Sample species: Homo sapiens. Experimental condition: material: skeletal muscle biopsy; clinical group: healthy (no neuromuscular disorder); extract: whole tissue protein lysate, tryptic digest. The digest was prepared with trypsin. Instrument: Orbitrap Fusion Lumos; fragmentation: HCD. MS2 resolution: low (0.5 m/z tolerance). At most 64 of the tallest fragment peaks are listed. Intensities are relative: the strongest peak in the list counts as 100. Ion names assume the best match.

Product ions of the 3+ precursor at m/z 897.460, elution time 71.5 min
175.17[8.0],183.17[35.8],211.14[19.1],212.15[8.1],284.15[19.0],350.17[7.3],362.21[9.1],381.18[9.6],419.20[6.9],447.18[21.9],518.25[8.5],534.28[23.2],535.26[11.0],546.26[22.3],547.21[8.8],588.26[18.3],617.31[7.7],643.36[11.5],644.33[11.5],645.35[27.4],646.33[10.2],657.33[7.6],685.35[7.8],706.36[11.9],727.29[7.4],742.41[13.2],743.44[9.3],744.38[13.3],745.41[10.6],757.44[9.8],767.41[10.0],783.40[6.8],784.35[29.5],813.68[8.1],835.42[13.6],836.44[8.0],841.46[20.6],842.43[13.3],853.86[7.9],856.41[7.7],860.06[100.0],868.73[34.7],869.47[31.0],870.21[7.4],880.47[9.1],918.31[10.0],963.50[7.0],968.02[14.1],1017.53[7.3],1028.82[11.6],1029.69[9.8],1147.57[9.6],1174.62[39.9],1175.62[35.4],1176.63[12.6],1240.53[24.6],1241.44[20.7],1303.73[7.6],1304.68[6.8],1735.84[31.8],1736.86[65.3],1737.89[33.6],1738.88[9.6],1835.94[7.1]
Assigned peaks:
m/z 175.17: y(1)
m/z 534.28: y(4)
m/z 706.36: y(6)
m/z 835.42: y(7)
m/z 963.50: y(8)
m/z 1175.62: y(10)
m/z 588.26: y(10)(2+)
m/z 1304.68: y(11)
m/z 518.25: y(13)(3+)
m/z 1736.86: y(15)
m/z 868.73: y(15)(2+)
m/z 1835.94: y(16)
m/z 918.31: y(16)(2+)
m/z 968.02: y(17)(2+)
m/z 1017.53: y(18)(2+)
m/z 1240.53: y(22)(2+)
m/z 211.14: b(2)
m/z 657.33: b(6)
m/z 183.17: a(2)
m/z 860.06: y(23)(3+) or y(15)-18(2+)
m/z 535.26: y(4) iso1
m/z 836.44: y(7) iso1
m/z 1176.63: y(10) iso1
m/z 1737.89: y(15) iso1
Plausible peptides:
#1 LPPGEYVVVPSTFEPN[+0.9840]KEGDFVLR 95%
Mods: deamidation on N16; Molecular formula: C125H188N28O38; Monoisotopic mass: 2689.3639 Da; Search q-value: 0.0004; Source protein: Calpain-1 catalytic subunit (CAPN1, P07384); Position in protein: 489-512; Precursor neutral mass: 2689.358 Da